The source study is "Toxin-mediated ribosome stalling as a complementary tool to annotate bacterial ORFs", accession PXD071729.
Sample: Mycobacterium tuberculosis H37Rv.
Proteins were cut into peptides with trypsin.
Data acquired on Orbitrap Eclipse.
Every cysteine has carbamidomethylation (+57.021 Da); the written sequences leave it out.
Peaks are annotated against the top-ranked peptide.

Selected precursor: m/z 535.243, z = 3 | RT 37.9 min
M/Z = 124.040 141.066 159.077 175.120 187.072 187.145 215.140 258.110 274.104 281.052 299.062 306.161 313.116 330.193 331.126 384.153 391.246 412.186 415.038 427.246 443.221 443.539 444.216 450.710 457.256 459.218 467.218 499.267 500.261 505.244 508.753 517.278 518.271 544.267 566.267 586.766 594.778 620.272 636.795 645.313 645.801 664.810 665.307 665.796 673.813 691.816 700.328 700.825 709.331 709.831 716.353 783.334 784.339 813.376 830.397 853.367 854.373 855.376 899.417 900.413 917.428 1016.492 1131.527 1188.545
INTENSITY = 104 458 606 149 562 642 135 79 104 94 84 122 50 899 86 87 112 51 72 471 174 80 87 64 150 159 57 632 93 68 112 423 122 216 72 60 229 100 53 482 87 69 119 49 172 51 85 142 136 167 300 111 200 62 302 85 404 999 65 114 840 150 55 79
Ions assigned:
- y1, 175.120
- y2, 306.161
- y3, 443.221
- y4, 544.267
- y5, 645.313
- y6, 716.353
- y7, 830.397
- y8, 917.428
- y8^2+, 459.218
- y9, 1016.492
- y9^2+, 508.753
- y10, 1131.527
- y10^2+, 566.267
- y11, 1188.545
- y11^2+, 594.778
- y13^2+, 673.813
- y14^2+, 709.331
- b2, 187.072
- b3, 258.110
- y7-17, 813.376
- y8-18, 899.417
- y8-17^2+, 450.710
- y13-18^2+, 664.810
- y14-18^2+, 700.328
- a2, 159.077
- int TGD, 274.104
- int GTGD, 331.126
- y14-18^2+ 13C, 700.825
- y14^2+ 13C, 709.831
Potential peptides: {"GEAGTGDVSNATTHMR": "confident"}
Modified residues: none
Molecular formula: C62H102N22O26S
Calculated monoisotopic mass: 1602.7056 Da
Matched intensity: 44%
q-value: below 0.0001
From protein: Pyridoxal 5'-phosphate synthase subunit PdxS (pdxS, P9WII9)
Location: 155-170
Observed mass: 1602.707 Da
Order taken from the database: G1-E2, G4-T5